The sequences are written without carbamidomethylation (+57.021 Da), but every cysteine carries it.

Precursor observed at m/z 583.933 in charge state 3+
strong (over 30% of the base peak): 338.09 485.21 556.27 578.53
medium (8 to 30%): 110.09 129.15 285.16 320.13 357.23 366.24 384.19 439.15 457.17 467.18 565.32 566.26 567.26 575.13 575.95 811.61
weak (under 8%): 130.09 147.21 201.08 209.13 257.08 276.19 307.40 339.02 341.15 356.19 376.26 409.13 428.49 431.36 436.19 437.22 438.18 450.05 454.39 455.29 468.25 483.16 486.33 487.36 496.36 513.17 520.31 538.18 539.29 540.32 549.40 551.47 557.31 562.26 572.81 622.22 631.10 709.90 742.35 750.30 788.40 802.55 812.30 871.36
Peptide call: KGEQNGQEEKWCEK
Conf.: almost certain, 99%
Explained intensity: 11%; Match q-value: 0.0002; Species: Mus musculus; Precursor neutral mass: 1748.777 Da; Order not fixed by the main ion series: G2-Q7
Peaks accounted for: 147.21 is y(1), 276.19 is y(2), 622.22 is y(4), 750.30 is y(5), 811.61 is y(13)^2, 742.35 is b(7), 871.36 is b(8), 439.15 is b(11)^3, 129.15 is y(1)-H2O

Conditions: The origin of the sample is Mus musculus. Experimental condition: material: foetal testis; time: embryonic day 16.5; genotype: wild type; treatment: benzonase; extract: anti-HA immunoprecipitation. The peptides result from digestion with trypsin. MS2 spectra: HCD, acquired on Orbitrap Fusion Lumos. Fragment masses are of low resolution, good to about 0.5 m/z.